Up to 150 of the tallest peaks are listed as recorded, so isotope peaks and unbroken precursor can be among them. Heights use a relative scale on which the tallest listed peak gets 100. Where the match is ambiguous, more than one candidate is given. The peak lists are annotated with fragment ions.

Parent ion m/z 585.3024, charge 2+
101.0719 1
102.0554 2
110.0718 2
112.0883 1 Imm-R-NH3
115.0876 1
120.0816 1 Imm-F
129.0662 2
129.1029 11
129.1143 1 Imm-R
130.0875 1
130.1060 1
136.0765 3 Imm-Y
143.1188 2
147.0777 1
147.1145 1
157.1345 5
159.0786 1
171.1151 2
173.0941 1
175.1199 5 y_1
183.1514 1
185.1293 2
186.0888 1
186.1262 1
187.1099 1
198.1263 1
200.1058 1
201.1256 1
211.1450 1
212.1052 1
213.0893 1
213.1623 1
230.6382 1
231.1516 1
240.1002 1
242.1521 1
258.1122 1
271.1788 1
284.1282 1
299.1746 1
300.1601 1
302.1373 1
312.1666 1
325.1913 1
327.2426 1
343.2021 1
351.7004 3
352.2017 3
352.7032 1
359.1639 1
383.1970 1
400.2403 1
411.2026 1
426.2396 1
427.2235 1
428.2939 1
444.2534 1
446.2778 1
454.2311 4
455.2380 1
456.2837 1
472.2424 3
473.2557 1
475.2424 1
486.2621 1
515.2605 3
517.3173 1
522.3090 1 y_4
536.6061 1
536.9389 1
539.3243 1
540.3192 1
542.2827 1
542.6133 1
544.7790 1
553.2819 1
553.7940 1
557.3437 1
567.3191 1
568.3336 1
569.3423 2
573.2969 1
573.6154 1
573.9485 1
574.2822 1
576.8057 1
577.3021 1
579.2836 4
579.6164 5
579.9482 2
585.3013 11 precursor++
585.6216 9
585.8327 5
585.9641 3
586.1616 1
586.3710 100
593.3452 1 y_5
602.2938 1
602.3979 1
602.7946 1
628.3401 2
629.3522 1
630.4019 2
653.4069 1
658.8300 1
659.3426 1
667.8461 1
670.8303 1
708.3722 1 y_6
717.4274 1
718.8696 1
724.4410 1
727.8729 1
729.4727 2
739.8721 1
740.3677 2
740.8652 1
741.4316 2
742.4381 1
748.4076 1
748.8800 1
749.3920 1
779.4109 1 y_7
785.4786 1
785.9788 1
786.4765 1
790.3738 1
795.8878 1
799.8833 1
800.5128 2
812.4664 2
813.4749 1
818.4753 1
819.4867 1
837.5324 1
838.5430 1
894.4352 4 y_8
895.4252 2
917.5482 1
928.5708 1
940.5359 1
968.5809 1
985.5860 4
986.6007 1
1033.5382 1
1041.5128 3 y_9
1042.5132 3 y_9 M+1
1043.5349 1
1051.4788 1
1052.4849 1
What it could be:
#1 KFDADAYIAR, high
Modifications: none
Theoretical neutral mass: 1168.5877 Da
Intensity explained: 11%
Protein: Deoxyribodipyrimidine photo-lyase (C3Y92_17630, A0A4P6HPD4)
Observed mass: 1168.590 Da
Order not shown by the fragments: Y7-A9

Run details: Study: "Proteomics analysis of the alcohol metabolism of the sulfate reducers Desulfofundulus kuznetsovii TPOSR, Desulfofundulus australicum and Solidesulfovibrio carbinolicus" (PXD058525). Experimental condition: material: cells; genotype: wild type; treatment: electron donor: methanol; dose: 20 mM; medium: sulfate basal medium with cobalt and vitamin B12; time: mid-exponential phase. Digested with trypsin. Instrument and fragmentation method: Orbitrap Exploris 480, HCD.